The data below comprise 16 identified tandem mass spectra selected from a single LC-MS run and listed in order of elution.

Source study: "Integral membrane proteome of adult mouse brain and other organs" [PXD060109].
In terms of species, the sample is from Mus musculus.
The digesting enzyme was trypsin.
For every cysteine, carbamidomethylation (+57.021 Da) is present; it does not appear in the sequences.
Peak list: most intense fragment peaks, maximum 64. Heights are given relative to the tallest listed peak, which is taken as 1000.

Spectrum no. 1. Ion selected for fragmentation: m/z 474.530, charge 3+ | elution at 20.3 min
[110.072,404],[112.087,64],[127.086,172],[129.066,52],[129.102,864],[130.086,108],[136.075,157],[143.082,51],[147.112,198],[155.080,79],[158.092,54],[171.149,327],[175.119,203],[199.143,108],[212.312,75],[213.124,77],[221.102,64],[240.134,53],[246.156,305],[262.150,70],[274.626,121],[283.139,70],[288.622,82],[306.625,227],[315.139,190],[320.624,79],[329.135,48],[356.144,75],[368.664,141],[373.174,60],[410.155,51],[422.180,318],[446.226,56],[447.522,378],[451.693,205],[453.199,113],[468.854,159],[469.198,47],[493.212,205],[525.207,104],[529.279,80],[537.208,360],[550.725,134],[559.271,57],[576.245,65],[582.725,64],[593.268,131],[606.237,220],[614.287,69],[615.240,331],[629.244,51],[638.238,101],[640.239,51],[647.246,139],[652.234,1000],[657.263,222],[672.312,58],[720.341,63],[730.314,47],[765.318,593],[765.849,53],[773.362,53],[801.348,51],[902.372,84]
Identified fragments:
175.12 y1
262.15 y2
422.18 y3
537.21 y4
652.23 y5
765.32 y6
902.37 y7
451.69 y7 2+
525.21 y8 2+
582.73 y9 2+
647.25 y10 2+
373.17 b3
657.26 b5
329.14 b5 2+
158.09 y1-NH3
493.21 y8-CH4SO 2+
550.73 y9-CH4SO 2+
638.24 y10-H2O 2+
240.13 b2-H2O
356.14 b3-NH3
593.27 b5-CH4SO
640.24 b5-NH3
320.62 b5-NH3 2+
615.24 b10-H2O 2+
453.20 parent-CH4SO 3+
468.85 parent-NH3 3+
110.07 Imm-H
112.09 Imm-R-NH3
Suggested sequence: KEDM(+15.99)HLDDCSR - 0.99

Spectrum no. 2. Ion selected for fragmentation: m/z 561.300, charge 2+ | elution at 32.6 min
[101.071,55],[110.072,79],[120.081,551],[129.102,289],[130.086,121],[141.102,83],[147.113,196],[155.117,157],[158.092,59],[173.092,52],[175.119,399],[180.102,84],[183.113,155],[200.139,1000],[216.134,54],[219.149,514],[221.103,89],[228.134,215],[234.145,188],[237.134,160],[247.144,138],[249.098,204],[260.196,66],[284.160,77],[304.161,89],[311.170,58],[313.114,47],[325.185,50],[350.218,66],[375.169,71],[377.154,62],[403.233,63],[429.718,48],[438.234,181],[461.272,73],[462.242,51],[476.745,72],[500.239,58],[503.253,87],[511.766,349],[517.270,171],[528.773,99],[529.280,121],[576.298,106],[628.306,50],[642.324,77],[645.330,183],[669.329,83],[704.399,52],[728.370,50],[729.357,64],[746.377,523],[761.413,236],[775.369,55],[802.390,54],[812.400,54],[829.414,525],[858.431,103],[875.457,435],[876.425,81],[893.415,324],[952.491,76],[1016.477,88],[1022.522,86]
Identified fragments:
147.11 y1
234.15 y2
461.27 y4
576.30 y5
704.40 y6
761.41 y7
875.46 y8
438.23 y8 2+
1022.52 y9
511.77 y9 2+
247.14 b2
775.37 b7
129.10 y1-H2O
130.09 y1-NH3
216.13 y2-H2O
858.43 y8-NH3
429.72 y8-NH3 2+
503.25 y9-NH3 2+
529.28 b5-NH3
219.15 a2
120.08 Imm-F
Suggested sequence: VFNGKDNISK - 0.99
Likely co-fragmented peptide: NIM(+15.99)TQNVER, 2+, precursor 560.77. Ions: y1 175.12, b2 228.13, y2 304.16, b3 375.17, y4 517.27, y5 645.33, y6 746.38, y7 893.42

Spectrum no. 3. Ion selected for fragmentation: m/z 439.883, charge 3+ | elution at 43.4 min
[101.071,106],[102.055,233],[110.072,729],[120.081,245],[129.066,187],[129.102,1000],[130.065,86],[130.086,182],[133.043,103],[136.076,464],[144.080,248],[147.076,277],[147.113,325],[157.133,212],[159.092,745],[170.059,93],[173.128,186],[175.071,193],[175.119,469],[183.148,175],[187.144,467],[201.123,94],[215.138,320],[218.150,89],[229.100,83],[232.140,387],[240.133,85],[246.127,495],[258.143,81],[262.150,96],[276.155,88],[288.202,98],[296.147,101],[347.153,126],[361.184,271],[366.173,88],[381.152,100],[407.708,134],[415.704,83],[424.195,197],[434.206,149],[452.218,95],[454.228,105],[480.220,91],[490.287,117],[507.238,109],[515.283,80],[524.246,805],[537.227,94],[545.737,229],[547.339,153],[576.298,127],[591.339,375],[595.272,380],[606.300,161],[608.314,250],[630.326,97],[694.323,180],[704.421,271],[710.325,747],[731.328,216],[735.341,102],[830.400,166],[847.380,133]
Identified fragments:
175.12 y1
232.14 y2
361.18 y3
524.25 y4
710.33 y5
847.38 y6
424.20 y6 2+
545.74 y8 2+
595.27 y9 2+
608.31 b5
347.15 y5-NH3 2+
537.23 y8-NH3 2+
454.23 b4-NH3
296.15 b5-NH3 2+
434.21 parent-NH3 3+
381.15 internal NEH
480.22 internal VNEH
102.06 Imm-E
110.07 Imm-H
136.08 Imm-Y
159.09 Imm-W
Suggested sequence: KVNEHWYEGR - 0.99

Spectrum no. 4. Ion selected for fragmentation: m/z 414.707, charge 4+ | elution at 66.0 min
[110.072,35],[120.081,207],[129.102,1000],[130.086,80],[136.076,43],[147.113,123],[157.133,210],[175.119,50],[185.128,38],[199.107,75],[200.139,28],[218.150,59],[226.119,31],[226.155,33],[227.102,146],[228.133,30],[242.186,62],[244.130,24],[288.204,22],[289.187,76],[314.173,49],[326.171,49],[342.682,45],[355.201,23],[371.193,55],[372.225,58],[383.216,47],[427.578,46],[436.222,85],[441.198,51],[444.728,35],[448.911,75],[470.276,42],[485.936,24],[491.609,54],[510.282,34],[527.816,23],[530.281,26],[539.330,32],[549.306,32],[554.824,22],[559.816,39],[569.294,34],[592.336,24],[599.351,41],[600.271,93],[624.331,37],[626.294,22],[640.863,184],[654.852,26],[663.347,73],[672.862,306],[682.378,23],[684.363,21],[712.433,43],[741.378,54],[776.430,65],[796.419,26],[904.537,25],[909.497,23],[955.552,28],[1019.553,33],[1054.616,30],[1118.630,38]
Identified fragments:
175.12 y1
383.22 y3
530.28 y4
314.17 y5 2+
684.36 y6
342.68 y6 2+
741.38 y7
371.19 y7 2+
444.73 y8 2+
600.27 b6
436.22 y8-NH3 2+
110.07 Imm-H
120.08 Imm-F
Suggested sequence: GGVRDDPAFGGPFHAR - 0.99
Likely co-fragmented peptide: ALKPEVDKLNIM(+15.99)AAK, 4+, precursor 414.99. Ions: y1 147.11, b2 185.13, y2 218.15, y3 289.19, y5 549.31, y6 663.35, y7 776.43, y9 1019.55, y10 1118.63

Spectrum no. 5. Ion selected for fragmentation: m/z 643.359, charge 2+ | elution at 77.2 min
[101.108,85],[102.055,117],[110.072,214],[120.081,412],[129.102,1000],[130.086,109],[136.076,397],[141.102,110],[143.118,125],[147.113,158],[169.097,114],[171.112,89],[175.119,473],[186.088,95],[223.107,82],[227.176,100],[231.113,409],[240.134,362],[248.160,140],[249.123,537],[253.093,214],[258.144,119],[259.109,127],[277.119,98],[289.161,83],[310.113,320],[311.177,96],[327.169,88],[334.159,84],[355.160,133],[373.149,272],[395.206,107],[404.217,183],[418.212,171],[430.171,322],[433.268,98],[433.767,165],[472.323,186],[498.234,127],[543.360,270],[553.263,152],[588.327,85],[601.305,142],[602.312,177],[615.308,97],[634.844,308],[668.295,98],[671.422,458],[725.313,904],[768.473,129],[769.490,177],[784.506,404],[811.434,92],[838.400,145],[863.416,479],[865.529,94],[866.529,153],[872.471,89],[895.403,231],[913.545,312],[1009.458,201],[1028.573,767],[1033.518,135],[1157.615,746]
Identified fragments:
175.12 y1
472.32 y4
543.36 y5
671.42 y6
784.51 y7
913.55 y8
1028.57 y9
1157.62 y10
258.14 b2
240.13 b2-H2O
355.16 b3-H2O
101.11 a1
634.84 parent-NH3 2+
102.06 Imm-E
Suggested sequence: KEDELQAALLR - 0.99

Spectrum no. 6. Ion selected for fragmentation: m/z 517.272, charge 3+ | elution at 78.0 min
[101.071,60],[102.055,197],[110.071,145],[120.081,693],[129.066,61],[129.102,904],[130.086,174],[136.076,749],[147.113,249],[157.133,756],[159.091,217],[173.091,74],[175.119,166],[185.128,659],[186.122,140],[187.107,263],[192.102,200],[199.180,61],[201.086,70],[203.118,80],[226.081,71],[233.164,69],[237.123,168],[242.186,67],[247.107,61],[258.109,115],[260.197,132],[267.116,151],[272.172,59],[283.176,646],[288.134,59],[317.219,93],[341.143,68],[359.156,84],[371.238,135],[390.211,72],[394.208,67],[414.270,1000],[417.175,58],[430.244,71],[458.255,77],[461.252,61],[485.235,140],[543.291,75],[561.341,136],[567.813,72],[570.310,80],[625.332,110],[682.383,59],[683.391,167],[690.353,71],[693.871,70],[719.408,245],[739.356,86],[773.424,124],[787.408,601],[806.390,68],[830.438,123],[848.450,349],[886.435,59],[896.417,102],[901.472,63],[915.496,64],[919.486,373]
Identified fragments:
175.12 y1
272.17 y2
371.24 y3
186.12 y3 2+
543.29 y5
690.35 y6
787.41 y7
394.21 y7 2+
915.50 y8
458.26 y8 2+
693.87 y12 2+
570.31 y10-NH3 2+
247.11 b2-H2O
237.12 a2
341.14 internal TEQ-H2O
359.16 internal TEQ
417.18 internal PFGD
430.24 internal KPFG
101.07 Imm-Q
102.06 Imm-E
120.08 Imm-F
136.08 Imm-Y
Suggested sequence: YTEQLKPFGDVPR - 0.99

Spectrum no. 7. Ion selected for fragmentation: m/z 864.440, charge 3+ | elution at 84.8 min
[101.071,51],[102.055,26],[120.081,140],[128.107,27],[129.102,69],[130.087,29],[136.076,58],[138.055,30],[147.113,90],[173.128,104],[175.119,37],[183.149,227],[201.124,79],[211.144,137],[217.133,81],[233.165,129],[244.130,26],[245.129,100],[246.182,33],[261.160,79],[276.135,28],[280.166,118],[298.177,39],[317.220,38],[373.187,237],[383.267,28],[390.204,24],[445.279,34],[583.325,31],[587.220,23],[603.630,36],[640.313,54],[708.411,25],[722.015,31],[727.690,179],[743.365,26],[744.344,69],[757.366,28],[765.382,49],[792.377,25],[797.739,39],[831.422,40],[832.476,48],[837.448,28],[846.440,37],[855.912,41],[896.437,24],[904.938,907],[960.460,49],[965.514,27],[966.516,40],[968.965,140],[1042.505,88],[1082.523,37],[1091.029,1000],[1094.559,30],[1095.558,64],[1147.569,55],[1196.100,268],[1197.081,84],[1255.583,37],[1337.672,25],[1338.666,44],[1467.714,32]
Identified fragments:
175.12 y1
744.34 y7
1255.58 y12
792.38 y15 2+
904.94 y17 2+
968.97 y18 2+
1042.51 y19 2+
1091.03 y20 2+
1147.57 y21 2+
765.38 y21 3+
1196.10 y22 2+
797.74 y22 3+
831.42 y23 3+
201.12 b2
298.18 b3
896.44 y17-NH3 2+
960.46 y18-NH3 2+
1082.52 y20-NH3 2+
280.17 b3-H2O
173.13 a2
183.15 internal PL-CO
211.14 internal PL
217.13 internal PF-CO
245.13 internal PF
276.14 internal FQ
373.19 internal PFQ
583.33 internal PLPFQ
101.07 Imm-Q
102.06 Imm-E
120.08 Imm-F
Suggested sequence: VTPLPFQPQATRPPTSEGPCTGPR - 0.90

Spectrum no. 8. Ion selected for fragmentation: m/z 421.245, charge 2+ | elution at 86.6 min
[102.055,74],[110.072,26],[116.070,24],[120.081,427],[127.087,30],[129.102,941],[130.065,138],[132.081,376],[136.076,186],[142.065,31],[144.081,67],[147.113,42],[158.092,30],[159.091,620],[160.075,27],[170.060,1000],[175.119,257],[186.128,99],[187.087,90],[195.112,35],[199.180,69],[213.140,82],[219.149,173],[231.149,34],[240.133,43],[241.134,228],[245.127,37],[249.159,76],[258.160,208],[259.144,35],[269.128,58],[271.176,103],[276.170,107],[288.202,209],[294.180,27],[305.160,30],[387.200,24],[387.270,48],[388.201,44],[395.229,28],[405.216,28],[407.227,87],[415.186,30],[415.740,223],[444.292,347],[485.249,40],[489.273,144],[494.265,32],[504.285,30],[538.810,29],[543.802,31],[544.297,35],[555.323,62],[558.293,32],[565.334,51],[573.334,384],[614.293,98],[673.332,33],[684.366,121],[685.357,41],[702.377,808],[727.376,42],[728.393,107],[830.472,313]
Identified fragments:
147.11 y1
294.18 y2
395.23 y3
558.29 y4
728.39 y6
129.10 y1-H2O
276.17 y2-H2O
120.08 Imm-F
136.08 Imm-Y
Suggested sequence: LGLYTFK - 0.90
Likely co-fragmented peptide: WVFKEEGVLR, 3+, precursor 421.57. Ions: y1 175.12, y2 288.20, y3 387.27, y4 444.29, y5 573.33, y6 702.38, y7 830.47

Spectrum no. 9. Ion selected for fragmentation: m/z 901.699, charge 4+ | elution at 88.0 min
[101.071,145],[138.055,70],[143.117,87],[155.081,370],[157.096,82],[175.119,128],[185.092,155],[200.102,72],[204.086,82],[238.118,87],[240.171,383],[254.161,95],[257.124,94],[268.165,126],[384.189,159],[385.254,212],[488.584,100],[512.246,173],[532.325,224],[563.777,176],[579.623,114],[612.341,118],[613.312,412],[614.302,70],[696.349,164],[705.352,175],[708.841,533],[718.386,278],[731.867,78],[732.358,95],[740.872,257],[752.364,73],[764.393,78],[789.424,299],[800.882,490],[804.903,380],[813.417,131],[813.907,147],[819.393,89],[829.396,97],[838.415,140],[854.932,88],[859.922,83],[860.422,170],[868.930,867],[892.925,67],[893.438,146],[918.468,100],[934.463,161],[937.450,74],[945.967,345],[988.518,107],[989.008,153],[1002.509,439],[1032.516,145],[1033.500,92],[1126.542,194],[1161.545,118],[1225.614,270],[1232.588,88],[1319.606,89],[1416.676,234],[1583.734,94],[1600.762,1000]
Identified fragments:
175.12 y1
385.25 y3
532.33 y4
718.39 y6
789.42 y7
918.47 y8
1032.52 y9
1161.55 y10
1232.59 y11
1416.68 y13
708.84 y13 2+
752.36 y14 2+
1600.76 y15
800.88 y15 2+
934.46 y18 2+
254.16 b2
612.34 b5
1126.54 b11
563.78 b11 2+
1225.61 b12
613.31 b12 2+
705.35 b14 2+
740.87 b15 2+
804.90 b16 2+
868.93 b17 2+
579.62 b17 3+
945.97 b19 2+
1002.51 b20 2+
1583.73 y15-NH3
696.35 b14-H2O 2+
731.87 b15-H2O 2+
732.36 b15-NH3 2+
859.92 b17-H2O 2+
860.42 b17-NH3 2+
937.45 b19-NH3 2+
155.08 internal PG
157.10 internal PS-CO
185.09 internal PS
200.10 internal AQ
257.12 internal QQ
268.17 internal PGI
384.19 internal PSAQ
512.25 internal PSAQQ
101.07 Imm-Q
Suggested sequence: RPETKPGSTGDVPSAQQPGIPSPSAENEAGEFPLR - 0.99

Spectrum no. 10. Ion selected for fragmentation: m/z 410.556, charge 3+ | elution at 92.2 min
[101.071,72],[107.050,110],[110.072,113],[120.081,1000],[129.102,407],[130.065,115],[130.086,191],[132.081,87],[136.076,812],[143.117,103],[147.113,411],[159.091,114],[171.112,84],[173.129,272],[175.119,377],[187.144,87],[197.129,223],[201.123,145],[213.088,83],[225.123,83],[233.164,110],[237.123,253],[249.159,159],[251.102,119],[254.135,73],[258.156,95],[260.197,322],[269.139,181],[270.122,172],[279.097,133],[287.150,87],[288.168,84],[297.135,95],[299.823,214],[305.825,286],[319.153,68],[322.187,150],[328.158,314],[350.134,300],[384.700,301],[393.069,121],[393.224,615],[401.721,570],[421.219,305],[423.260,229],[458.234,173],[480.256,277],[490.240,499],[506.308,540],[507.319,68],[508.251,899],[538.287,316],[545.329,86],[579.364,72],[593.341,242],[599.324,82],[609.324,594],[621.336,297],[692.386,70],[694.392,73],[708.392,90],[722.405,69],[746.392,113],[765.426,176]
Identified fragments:
147.11 y1
260.20 y2
423.26 y3
538.29 y4
609.32 y5
722.41 y6
258.16 b2
421.22 b3
508.25 b4
621.34 b5
129.10 y1-H2O
130.09 y1-NH3
490.24 b4-H2O
393.22 a3
480.26 a4
593.34 a5
350.13 internal ADY
136.08 Imm-Y
Suggested sequence: RTYSLADYLK - 0.99

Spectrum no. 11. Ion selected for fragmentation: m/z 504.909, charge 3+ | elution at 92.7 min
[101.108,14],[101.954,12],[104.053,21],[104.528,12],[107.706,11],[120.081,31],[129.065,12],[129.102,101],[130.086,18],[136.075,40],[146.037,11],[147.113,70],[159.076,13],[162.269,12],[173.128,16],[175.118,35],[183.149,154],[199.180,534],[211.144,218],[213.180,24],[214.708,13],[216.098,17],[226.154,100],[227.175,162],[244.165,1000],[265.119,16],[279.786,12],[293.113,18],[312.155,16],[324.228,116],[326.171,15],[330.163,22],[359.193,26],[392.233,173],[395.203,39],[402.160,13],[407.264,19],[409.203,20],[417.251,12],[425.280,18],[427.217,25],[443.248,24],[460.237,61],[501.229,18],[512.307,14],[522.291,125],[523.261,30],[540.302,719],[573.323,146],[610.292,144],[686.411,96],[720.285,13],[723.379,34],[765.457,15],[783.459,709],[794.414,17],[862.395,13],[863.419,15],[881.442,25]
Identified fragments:
175.12 y1
395.20 y3
523.26 y4
610.29 y5
723.38 y6
794.41 y7
881.44 y8
216.10 b2
402.16 b4
501.23 b5
104.05 Imm-M
136.08 Imm-Y
Suggested sequence: TNADVMSALSQGYR - 0.90
Likely co-fragmented peptide: IIPLLTDPK, 2+, precursor 505.32. Ions: y1 147.11, b2 227.18, y2 244.17, b3 324.23, y3 359.19, y4 460.24, y5 573.32, y6 686.41, y7 783.46

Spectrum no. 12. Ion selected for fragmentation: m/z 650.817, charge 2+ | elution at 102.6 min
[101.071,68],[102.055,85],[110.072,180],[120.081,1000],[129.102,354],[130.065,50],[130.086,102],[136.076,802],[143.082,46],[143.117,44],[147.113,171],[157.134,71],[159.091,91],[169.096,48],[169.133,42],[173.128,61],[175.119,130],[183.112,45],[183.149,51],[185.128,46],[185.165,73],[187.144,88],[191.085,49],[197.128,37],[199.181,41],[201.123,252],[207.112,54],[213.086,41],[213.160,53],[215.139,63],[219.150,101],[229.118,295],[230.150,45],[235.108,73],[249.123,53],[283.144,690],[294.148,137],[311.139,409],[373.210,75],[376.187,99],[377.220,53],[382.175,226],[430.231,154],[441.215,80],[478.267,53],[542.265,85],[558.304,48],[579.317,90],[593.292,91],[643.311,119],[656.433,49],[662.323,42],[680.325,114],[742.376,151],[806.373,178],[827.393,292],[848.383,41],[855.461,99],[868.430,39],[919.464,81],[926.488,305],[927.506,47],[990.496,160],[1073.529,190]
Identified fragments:
147.11 y1
294.15 y2
441.22 y3
542.27 y4
643.31 y5
806.37 y6
919.46 y7
990.50 y8
311.14 b2
382.18 b3
129.10 y1-H2O
130.09 y1-NH3
230.15 y2-CH4SO
377.22 y3-CH4SO
478.27 y4-CH4SO
579.32 y5-CH4SO
742.38 y6-CH4SO
855.46 y7-CH4SO
283.14 a2
157.13 internal AL-CO
185.13 internal AL
207.11 internal YA-CO
235.11 internal YA
249.12 internal TF
120.08 Imm-F
136.08 Imm-Y
Suggested sequence: FYALYTTFM(+15.99)K - 0.99

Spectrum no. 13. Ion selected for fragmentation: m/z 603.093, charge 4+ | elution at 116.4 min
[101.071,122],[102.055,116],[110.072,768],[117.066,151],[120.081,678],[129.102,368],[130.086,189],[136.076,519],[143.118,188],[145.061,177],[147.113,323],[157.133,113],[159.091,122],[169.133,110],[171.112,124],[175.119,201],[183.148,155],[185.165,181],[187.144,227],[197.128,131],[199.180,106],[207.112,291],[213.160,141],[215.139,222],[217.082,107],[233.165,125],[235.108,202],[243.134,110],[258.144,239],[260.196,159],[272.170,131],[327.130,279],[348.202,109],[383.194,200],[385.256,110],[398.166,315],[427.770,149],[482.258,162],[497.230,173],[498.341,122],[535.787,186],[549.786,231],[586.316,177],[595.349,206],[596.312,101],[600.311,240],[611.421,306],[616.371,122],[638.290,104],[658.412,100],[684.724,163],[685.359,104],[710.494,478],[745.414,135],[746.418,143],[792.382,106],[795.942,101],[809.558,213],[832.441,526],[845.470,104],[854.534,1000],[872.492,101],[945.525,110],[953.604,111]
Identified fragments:
147.11 y1
260.20 y2
187.14 y3 2+
658.41 y6
854.53 y8
427.77 y8 2+
953.60 y9
746.42 y14 2+
795.94 y15 2+
145.06 b2
258.14 b3
129.10 y1-H2O
130.09 y1-NH3
117.07 a2
348.20 internal PLH
383.19 internal PVAD
482.26 internal PVADV
595.35 internal PVADVL
101.07 Imm-Q
102.06 Imm-E
110.07 Imm-H
Suggested sequence: SGLTPLHLVSQEGHVPVADVLIK - 0.90

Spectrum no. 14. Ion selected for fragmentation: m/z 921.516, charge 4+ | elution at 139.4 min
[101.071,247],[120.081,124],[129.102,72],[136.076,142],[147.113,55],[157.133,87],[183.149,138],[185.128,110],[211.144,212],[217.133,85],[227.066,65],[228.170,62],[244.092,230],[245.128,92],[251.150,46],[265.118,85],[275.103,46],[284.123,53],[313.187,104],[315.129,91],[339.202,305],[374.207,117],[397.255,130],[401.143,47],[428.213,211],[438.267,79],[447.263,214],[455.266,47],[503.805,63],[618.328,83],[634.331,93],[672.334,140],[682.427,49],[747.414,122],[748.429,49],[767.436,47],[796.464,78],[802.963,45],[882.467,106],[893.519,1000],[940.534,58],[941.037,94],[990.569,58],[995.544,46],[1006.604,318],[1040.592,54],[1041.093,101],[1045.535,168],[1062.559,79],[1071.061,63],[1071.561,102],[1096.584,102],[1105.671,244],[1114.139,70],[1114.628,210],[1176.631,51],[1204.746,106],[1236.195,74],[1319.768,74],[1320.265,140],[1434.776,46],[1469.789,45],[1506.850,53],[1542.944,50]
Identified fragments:
147.11 y1
397.26 y3
682.43 y6
796.46 y7
893.52 y8
447.26 y8 2+
1006.60 y9
503.81 y9 2+
1105.67 y10
1204.75 y11
1542.94 y14
1319.77 y24 2+
185.13 b2
313.19 b3
428.21 b4
672.33 b6
882.47 b8
1045.54 b9
1071.06 b19 2+
129.10 y1-H2O
157.13 a2
183.15 internal PL-CO
211.14 internal PL
217.13 internal PF-CO
244.09 internal QD
245.13 internal PF
251.15 internal LH
284.12 internal PGE
315.13 internal AQD
339.20 internal PLQ
374.21 internal PLY
438.27 internal PLQV
455.27 internal PFPL
618.33 internal PFPLY
634.33 internal PNTALH
101.07 Imm-Q
120.08 Imm-F
136.08 Imm-Y
1071.56 b19 2+ isotope
1320.27 y24 2+ isotope
Suggested sequence: LAQDPFPLYPGELLEKDITPLQVVLPNTALHLK - 0.90

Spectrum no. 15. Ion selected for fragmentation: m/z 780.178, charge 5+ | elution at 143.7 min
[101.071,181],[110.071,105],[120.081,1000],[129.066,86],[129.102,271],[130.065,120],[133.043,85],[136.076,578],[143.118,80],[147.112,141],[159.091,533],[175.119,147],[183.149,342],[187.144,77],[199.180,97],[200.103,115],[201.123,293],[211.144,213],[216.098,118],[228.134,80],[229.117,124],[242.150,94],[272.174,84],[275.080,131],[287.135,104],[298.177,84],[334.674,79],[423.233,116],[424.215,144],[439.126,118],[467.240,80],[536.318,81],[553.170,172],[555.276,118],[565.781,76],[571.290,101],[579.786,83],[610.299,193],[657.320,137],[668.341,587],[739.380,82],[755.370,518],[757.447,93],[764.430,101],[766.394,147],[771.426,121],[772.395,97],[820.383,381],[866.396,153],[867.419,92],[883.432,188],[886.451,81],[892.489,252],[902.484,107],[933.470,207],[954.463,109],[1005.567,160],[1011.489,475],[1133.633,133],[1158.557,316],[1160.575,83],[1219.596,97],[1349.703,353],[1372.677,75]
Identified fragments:
147.11 y1
424.22 y4
571.29 y5
668.34 y6
334.67 y6 2+
755.37 y7
883.43 y8
954.46 y9
1011.49 y10
1158.56 y11
579.79 y11 2+
229.12 b2
657.32 b6
820.38 b7
933.47 b8
467.24 b8 2+
1219.60 b11
610.30 b11 2+
766.39 b14 2+
129.10 y1-H2O
866.40 y8-NH3
565.78 b10-H2O 2+
886.45 b17-NH3 2+
201.12 a2
129.07 internal AG
200.10 internal QA
216.10 internal SQ
228.13 internal IN
242.15 internal LQ
275.08 internal NC
287.14 internal SQA
439.13 internal CYD
553.17 internal NCYD
101.07 Imm-Q
120.08 Imm-F
133.04 Imm-C(cam)
136.08 Imm-Y
159.09 Imm-W
Suggested sequence: DLDKANYLSQALQAGTVWINCYDVFGAQSPFGGYK - 0.90

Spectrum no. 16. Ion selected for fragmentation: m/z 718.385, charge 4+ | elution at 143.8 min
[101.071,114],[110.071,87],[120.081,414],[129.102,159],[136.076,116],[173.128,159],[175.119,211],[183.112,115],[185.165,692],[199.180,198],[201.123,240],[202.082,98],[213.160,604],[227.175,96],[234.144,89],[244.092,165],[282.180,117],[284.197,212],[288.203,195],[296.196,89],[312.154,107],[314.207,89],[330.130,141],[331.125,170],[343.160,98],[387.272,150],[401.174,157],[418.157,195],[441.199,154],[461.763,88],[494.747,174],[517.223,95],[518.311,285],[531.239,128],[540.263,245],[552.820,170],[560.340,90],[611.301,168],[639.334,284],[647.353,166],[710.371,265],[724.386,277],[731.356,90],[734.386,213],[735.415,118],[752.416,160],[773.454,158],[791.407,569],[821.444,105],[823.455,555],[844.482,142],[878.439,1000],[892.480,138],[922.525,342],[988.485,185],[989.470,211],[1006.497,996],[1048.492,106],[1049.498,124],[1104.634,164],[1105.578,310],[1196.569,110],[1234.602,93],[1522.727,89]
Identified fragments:
175.12 y1
288.20 y2
387.27 y3
518.31 y4
647.35 y5
734.39 y6
791.41 y7
878.44 y8
1006.50 y9
1234.60 y11
1522.73 y14
213.16 b2
284.20 b3
724.39 b7
823.46 b8
922.53 b9
988.49 y9-H2O
989.47 y9-NH3
494.75 y9-H2O 2+
1104.63 b11-H2O
185.17 a2
173.13 internal IS-CO
183.11 internal IS-H2O
199.18 internal IL-CO
201.12 internal IS
202.08 internal SN
227.18 internal IL
244.09 internal NE
282.18 internal IAP
296.20 internal ISI-H2O
312.15 internal PVD
314.21 internal ISI
331.13 internal SNE
343.16 internal NEV
418.16 internal SSNE
441.20 internal PVDE
540.26 internal PVDEV
639.33 internal PVDEVV
101.07 Imm-Q
Suggested sequence: VIAPVDEVVISILSSNEVQSGSEMVLR - 0.99